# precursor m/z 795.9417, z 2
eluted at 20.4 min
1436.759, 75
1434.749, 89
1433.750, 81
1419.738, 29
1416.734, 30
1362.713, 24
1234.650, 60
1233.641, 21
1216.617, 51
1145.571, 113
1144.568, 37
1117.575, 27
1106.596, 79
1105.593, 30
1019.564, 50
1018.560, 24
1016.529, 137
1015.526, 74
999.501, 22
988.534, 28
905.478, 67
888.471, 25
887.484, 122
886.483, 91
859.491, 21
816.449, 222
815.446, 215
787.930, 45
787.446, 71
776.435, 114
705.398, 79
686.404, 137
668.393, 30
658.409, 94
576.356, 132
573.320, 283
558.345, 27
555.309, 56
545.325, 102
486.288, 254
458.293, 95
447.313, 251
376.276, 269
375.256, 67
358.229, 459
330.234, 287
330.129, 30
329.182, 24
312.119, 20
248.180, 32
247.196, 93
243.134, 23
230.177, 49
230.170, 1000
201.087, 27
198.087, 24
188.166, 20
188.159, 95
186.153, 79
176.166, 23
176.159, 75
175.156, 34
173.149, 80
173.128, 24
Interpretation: (+229.16)-QQSLEAEEAK(+229.16)
Estimated confidence: confident
Mass error: +1.4 ppm; Explained intensity: 73%; Cleavages seen: 9 of 9; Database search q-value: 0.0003; Species: Rattus norvegicus
Fragment matches:
1436.759, 75 ?
1434.749, 89 ?
1433.750, 81 ?
1419.738, 29 ?
1416.734, 30 ?
1362.713, 24 ?
1234.650, 60 ?
1233.641, 21 ?
1216.617, 51 y(9)-NH3
1145.571, 113 ?
1144.568, 37 b(8)
1117.575, 27 ?
1106.596, 79 ?
1105.593, 30 y(8)
1019.564, 50 ?
1018.560, 24 y(7)
1016.529, 137 ?
1015.526, 74 b(7)
999.501, 22 ?
988.534, 28 ?
905.478, 67 y(6)
888.471, 25 ?
887.484, 122 ?
886.483, 91 b(6)
859.491, 21 ?
816.449, 222 b(5) M+1
815.446, 215 b(5)
787.930, 45 ?
787.446, 71 a(5)
776.435, 114 y(5)
705.398, 79 y(4)
686.404, 137 b(4)
668.393, 30 b(4)-H2O
658.409, 94 a(4)
576.356, 132 y(3)
573.320, 283 b(3)
558.345, 27 y(3)-H2O
555.309, 56 b(3)-H2O
545.325, 102 a(3)
486.288, 254 b(2)
458.293, 95 a(2)
447.313, 251 y(2)
376.276, 269 y(1)
375.256, 67 ?
358.229, 459 b(1)
330.234, 287 a(1)
330.129, 30 int. EAE
329.182, 24 int. QSL
312.119, 20 int. EAE-H2O
248.180, 32 ?
247.196, 93 ?
243.134, 23 int. LE
230.177, 49 ?
230.170, 1000 intact tag
201.087, 27 int. EA
198.087, 24 ?
188.166, 20 ?
188.159, 95 ?
186.153, 79 ?
176.166, 23 ?
176.159, 75 ?
175.156, 34 ?
173.149, 80 ?
173.128, 24 ?

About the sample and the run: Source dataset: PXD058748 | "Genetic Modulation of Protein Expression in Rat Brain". The sample material stems from Rattus norvegicus. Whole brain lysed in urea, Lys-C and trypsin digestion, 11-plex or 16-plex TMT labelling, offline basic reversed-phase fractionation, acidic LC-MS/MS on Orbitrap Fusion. Sample details: material: whole brain. Protease used: trypsin. Spectra were recorded on Orbitrap Fusion using HCD fragmentation.